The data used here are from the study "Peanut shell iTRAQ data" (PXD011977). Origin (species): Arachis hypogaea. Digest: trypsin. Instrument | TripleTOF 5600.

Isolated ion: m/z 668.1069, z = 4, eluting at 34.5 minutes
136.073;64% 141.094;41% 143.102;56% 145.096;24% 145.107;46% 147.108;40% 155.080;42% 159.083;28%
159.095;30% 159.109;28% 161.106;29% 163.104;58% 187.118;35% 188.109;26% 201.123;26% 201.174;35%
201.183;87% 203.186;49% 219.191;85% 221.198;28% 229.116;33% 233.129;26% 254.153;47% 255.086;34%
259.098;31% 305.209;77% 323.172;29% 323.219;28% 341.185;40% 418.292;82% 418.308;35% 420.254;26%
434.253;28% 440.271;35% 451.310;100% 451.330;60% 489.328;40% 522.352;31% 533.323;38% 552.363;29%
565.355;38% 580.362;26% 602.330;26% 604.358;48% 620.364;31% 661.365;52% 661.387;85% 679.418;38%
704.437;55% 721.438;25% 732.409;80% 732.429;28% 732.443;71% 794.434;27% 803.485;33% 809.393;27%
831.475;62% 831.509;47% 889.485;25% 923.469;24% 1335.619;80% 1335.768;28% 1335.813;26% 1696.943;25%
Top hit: [iTRAQ8plex]-IAN[Deamidated]GAVPGVSVETFVEDNNK[iTRAQ8plex] (almost certain, 99%)
Modified residues: an iTRAQ 8-plex tag on the N-terminus, deamidation on N3 and an iTRAQ 8-plex tag on K20
Formula: C103[13C]14H189N29[15N]2O39
Neutral mass: 2668.398 Da
Ions assigned:
305.209: whole tag
418.292: b1
451.310: y1
489.328: b2
565.355: y2
604.358: b3
661.387: b4
732.429: b5
794.434: y4
803.485: a6
831.475: b6
923.469: y5